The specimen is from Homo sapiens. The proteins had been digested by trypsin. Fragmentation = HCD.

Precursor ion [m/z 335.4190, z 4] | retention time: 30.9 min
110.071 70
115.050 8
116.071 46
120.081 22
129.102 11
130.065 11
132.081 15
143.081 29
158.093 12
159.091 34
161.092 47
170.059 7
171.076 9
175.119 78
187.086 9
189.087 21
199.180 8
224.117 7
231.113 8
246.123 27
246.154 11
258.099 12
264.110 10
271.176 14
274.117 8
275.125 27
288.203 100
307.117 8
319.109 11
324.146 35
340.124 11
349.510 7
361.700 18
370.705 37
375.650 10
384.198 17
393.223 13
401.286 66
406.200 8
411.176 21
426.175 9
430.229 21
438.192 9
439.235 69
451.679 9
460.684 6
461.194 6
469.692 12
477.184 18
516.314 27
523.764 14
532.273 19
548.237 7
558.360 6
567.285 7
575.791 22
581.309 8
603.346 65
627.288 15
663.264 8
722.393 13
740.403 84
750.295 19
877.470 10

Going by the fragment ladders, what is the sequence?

Precursor m/z 335.4190, charge 4+, neutral mass 1337.647 Da.

y ladder, read from the C-terminal end, beginning with water plus a proton (19.018):
y1 175.119: +156.101 = R
y2 288.203: +113.084 = L/I
y3 401.286: +113.083 = L/I
y4 516.314: +115.028 = D
y5 603.346: +87.032 = S
y6 740.403: +137.057 = H
y7 877.470: +137.067 = H
How far from the last y ion to MH+? 461.18 = a stretch that the mass alone does not identify

Together the steps give <gap 461.18>HHSDLLR, with each open stretch written as its mass. L is written for L/I.

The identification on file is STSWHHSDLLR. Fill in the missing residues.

Gap 461.18 -> STSW (461.191)
Whole peptide: calculated 1337.648 Da, measured 1337.647.

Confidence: very high, 99%
Explained peaks:
110.07,H immonium
158.09,y1-NH3
159.09,W immonium
161.09,a2
171.08,b2-H2O
175.12,y1
189.09,b2
246.12,int. SW-CO
271.18,y2-NH3
274.12,int. SW
275.13,int. HH
288.20,y2
324.15,int. WH
340.12,int. HSD
361.70,y6-H2O 2+
370.71,y6 2+
384.20,y9 3+
401.29,y3
411.18,int. SWH
430.23,y7-H2O 2+
439.24,y7 2+
460.68,b8-H2O 2+
469.69,b8 2+
477.18,int. HHSD
516.31,y4
523.76,y8-NH3 2+
532.27,y8 2+
548.24,int. SWHH
575.79,y9 2+
603.35,y5
722.39,y6-H2O
740.40,y6
877.47,y7